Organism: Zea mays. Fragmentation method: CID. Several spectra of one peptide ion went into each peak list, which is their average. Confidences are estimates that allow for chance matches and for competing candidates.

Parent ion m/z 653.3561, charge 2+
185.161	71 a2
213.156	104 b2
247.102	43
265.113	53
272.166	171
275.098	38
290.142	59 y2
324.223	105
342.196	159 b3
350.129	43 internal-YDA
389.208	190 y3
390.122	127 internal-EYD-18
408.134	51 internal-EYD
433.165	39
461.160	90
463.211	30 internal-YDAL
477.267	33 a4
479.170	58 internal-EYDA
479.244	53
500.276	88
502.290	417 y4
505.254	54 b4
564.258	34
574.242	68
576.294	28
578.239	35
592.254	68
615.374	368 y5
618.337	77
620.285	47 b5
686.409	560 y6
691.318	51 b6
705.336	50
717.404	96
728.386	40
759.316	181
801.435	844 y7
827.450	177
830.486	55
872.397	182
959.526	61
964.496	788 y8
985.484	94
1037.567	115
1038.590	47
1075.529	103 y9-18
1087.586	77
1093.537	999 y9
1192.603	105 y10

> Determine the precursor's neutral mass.
Subtract 1.00728 from the m/z and multiply the result by 2: 1304.698 Da.

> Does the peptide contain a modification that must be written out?
Negative.

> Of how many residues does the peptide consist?
It has 11 residues.

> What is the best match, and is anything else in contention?
LVEYDALLVDR
Match probability: 0.99

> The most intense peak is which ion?
mz=1093.537; ion=y9; description=the last 9 residues (EYDALLVDR), charge 1+

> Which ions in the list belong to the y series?
y2, y3, y4, y5, y6, y7, y8, y9 and y10.

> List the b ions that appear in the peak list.
b2, b3, b4, b5 and b6.

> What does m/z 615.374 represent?
The peak at m/z 615.374 comes from y5, that is, the last 5 residues (LLVDR), charge 1+.